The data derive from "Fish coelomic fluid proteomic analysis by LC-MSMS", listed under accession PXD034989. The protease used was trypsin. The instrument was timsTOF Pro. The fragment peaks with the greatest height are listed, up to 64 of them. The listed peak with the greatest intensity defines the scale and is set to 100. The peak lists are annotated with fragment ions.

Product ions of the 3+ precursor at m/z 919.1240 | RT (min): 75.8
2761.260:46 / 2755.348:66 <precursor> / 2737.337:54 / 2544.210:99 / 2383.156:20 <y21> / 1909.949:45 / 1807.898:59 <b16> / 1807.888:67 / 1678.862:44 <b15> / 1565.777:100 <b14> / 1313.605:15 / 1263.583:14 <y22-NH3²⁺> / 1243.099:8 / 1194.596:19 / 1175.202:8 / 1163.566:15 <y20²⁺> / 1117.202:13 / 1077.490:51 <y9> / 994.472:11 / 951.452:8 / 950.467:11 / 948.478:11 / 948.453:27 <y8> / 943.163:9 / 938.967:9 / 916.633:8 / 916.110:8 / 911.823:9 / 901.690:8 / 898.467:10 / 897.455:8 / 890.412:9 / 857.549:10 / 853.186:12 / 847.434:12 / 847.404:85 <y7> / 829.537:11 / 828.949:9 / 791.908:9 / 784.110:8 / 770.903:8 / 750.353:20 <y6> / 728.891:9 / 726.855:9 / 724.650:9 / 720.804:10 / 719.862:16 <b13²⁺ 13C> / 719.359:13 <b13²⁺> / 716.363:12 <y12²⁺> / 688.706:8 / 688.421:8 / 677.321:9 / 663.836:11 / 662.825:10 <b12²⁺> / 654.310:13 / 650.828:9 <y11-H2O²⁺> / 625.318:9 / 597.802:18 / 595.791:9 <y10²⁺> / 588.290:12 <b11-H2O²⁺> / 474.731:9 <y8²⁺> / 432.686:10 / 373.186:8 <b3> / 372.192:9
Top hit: IVC[+57.0215]GPTESHLVMLQLETPAQFNDR
Confidence: 0.90
Modified residues: carbamidomethylation on C3 | Monoisotopic mass: 2754.3469 Da | Matched intensity: 46% | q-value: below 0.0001 | Order not fixed by the main ion series: I1-C3, P5-M12, A19-R24